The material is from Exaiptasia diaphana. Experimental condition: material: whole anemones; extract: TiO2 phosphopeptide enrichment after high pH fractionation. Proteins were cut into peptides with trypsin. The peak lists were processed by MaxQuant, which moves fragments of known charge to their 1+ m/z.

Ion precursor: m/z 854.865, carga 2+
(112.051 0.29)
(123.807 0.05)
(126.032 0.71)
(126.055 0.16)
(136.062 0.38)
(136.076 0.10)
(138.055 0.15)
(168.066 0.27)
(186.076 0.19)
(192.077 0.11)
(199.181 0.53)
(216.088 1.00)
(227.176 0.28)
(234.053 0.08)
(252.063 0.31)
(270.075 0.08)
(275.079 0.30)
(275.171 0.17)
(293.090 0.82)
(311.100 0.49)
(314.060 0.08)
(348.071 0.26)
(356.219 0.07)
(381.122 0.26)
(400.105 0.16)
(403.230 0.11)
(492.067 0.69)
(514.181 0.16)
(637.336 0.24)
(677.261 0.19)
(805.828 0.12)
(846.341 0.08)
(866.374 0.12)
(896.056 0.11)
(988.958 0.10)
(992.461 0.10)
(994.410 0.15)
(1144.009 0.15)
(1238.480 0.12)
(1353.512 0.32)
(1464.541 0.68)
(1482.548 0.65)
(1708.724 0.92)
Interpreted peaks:
275.171,y3
403.230,y4
637.336,y6
994.410,y8
1238.480,y10
1353.512,y11
677.261,y11++
1482.548,y12
227.176,b2
356.219,b3
1464.541,y12-H2O
199.181,a2
846.341,parent-NH3++
1708.724,parent
136.076,immonium Y
Suggested sequence: LIEDDEY[Phospho]NPHQGAK - 99%
Modified residues: phosphorylation on Y7; Elemental formula: C70H106N19O29P; Monoisotopic mass: 1707.7141 Da; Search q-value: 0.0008; From protein: Tyrosine-protein kinase (A0A913YB25); Residues: 907-920; Organism: Exaiptasia diaphana; Observed mass: 1707.715 Da